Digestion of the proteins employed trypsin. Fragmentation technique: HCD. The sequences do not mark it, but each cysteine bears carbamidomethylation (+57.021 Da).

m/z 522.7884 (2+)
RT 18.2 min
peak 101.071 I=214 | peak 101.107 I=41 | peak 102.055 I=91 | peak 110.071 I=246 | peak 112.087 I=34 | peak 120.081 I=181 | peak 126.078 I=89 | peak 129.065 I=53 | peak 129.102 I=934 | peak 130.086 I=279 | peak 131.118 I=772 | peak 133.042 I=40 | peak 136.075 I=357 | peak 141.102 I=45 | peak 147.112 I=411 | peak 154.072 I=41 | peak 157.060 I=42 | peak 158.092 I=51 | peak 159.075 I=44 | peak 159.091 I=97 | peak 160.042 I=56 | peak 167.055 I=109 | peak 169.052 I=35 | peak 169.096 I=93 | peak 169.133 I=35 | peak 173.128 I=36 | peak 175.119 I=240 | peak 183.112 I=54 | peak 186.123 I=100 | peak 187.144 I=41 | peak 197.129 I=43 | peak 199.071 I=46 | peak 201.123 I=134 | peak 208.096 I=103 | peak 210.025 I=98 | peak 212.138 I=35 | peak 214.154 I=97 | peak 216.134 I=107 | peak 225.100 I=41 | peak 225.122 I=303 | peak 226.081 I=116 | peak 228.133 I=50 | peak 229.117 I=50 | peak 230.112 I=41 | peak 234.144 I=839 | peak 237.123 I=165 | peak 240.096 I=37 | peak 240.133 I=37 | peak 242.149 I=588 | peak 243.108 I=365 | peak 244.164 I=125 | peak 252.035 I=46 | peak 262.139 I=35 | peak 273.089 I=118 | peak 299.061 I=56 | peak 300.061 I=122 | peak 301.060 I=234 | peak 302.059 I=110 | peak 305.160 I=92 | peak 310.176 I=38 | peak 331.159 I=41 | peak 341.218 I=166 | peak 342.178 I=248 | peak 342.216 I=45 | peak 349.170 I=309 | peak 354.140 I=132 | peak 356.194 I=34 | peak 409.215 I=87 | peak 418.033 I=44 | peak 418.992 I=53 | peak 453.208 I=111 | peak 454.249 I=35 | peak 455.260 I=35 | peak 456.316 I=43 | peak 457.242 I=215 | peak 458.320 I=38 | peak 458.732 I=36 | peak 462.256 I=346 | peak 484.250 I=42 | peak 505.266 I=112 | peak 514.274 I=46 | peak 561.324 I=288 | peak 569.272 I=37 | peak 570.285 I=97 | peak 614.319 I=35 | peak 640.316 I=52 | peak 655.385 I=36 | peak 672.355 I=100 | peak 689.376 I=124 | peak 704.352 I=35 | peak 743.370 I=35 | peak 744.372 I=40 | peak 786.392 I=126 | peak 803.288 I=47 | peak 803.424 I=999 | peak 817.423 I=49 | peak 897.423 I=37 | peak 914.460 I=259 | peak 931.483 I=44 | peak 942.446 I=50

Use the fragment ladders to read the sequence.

With m/z 522.7884 and charge 2+, the precursor has a neutral mass of 1043.562 Da.

y series, C-terminal end first, starting from the mass of water plus a proton (19.018):
y1 147.112: +128.094 = K
y2 234.144: +87.032 = S
y3 349.170: +115.026 = D
y4 462.256: +113.086 = L/I
y5 561.324: +99.068 = V
y6 689.376: +128.052 = Q
y7 803.424: +114.048 = N
y8 931.483: +128.059 = Q
Going from the last y ion to the whole peptide (MH+): 113.09 = L/I

b series, read from the N-terminus, beginning at a proton (1.007):
b2 242.149: +241.142 = a gap that fits L/I + Q (order open)
b3 356.194: +114.045 = N
b4 484.250: +128.056 = Q

The peptide assignment is LQNQVLDSK, for which the calculated mass is 1043.561 Da. The ladders do not distinguish L from I.

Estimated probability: 99%
Identified fragments: 147.11 = y1, 234.14 = y2, 349.17 = y3, 462.26 = y4, 561.32 = y5, 689.38 = y6, 803.42 = y7, 931.48 = y8, 242.15 = b2, 356.19 = b3, 484.25 = b4, 129.10 = y1-H2O, 130.09 = y1-NH3, 216.13 = y2-H2O, 331.16 = y3-H2O, 672.36 = y6-NH3, 786.39 = y7-NH3, 914.46 = y8-NH3, 457.24 = y8-H2O^2, 225.12 = b2-NH3, 214.15 = a2, 514.27 = parent-NH3^2, 201.12 = int LD-CO, 228.13 = int QV, 229.12 = int LD, 243.11 = int QN, 341.22 = int QVL, 342.18 = int NQV, 455.26 = int NQVL, 101.07 = imm. Q, 101.11 = imm. K